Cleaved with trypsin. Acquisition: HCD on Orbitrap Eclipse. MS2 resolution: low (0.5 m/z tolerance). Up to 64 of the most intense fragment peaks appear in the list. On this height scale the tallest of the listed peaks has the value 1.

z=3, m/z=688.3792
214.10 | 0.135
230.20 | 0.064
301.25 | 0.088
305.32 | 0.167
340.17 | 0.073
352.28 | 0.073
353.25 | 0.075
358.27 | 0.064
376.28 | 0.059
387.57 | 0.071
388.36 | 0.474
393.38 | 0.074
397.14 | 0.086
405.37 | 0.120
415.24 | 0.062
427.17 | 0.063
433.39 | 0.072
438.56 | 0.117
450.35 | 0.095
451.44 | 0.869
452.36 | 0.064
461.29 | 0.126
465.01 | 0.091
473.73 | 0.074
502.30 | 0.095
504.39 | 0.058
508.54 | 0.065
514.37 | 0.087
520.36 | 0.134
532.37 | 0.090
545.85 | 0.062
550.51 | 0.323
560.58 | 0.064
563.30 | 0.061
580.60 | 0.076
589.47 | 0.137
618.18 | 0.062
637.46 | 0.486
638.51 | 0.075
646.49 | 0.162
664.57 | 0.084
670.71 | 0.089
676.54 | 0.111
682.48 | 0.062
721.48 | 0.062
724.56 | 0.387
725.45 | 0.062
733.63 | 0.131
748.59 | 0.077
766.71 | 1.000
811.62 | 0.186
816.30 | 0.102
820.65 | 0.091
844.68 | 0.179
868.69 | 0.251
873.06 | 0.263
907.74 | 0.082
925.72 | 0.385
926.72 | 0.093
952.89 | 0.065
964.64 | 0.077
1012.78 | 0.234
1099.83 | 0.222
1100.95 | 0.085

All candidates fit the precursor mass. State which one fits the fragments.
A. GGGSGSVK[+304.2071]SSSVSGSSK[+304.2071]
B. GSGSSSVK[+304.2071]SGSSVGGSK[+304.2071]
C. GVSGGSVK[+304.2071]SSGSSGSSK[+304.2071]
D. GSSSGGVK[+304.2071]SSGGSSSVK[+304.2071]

Answer: D

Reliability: 0.99
Matched peaks:
766.71: y10²⁺
451.44: y1
637.46: y3
724.56: y4
925.72: y7
550.51: y2
873.06: y13²⁺
868.69: y6
1012.78: y8
1099.83: y9
811.62: y5
844.68: y12²⁺
589.47: b11-H2O²⁺
214.10: b3-H2O
405.37: a6
816.30: y11²⁺
926.72: y7 isotope
532.37: b7
670.71: b13²⁺
301.25: b4-H2O
514.37: b7-H2O
1100.95: y9 isotope
907.74: y7-H2O or y14-H2O²⁺
964.64: b8
748.59: b15-H2O²⁺
638.51: y3 isotope
452.36: y1 isotope
358.27: b5-H2O
725.45: y4 isotope
415.24: b6-H2O
376.28: b5
504.39: a7